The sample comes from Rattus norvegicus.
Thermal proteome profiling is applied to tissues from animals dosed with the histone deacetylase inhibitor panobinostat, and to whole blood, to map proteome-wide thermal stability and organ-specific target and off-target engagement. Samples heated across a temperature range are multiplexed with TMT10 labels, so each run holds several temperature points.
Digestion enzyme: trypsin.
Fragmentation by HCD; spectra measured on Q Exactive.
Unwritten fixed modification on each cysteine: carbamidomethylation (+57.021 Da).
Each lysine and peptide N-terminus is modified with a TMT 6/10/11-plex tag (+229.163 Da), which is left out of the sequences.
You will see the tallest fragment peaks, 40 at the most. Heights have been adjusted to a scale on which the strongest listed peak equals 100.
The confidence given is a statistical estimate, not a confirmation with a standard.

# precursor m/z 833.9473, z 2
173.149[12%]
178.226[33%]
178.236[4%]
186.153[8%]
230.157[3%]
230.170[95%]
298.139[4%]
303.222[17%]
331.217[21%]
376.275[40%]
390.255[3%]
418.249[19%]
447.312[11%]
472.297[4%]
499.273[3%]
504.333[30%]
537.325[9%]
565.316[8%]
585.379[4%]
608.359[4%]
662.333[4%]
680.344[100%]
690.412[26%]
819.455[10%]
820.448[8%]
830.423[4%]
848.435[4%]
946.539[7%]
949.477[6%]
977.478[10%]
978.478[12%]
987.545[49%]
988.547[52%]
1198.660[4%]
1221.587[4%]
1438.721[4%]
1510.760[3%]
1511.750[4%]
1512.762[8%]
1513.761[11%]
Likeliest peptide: TSFDPAEWGAK 0.99
Modified residues: only the fixed ones
Formula: C71[13C]8H117N15[15N]2O22
Precursor error: +1.9 ppm
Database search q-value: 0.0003
From protein: Sperm surface protein Sp17 (Spa17, A6KRK5)
Location: 53-63
Organism: Rattus norvegicus
Measured neutral mass: 1665.880 Da
Residues whose order the peaks leave open: P5-A6
Annotated peaks:
173.149[12%] [unknown]
178.226[33%] [unknown]
178.236[4%] [unknown]
186.153[8%] [unknown]
230.157[3%] [unknown]
230.170[95%] [tag ion]
298.139[4%] [internal PAE]
303.222[17%] [a1]
331.217[21%] [b1]
376.275[40%] [y1]
390.255[3%] [a2]
418.249[19%] [b2]
447.312[11%] [y2]
472.297[4%] [unknown]
499.273[3%] [unknown]
504.333[30%] [y3]
537.325[9%] [a3]
565.316[8%] [b3]
585.379[4%] [unknown]
608.359[4%] [unknown]
662.333[4%] [b4-H2O]
680.344[100%] [b4]
690.412[26%] [y4]
819.455[10%] [y5]
820.448[8%] [unknown]
830.423[4%] [b6-H2O]
848.435[4%] [b6]
946.539[7%] [unknown]
949.477[6%] [a7]
977.478[10%] [b7]
978.478[12%] [b7 isotope]
987.545[49%] [y7]
988.547[52%] [y7 isotope]
1198.660[4%] [unknown]
1221.587[4%] [unknown]
1438.721[4%] [unknown]
1510.760[3%] [unknown]
1511.750[4%] [unknown]
1512.762[8%] [unknown]
1513.761[11%] [unknown]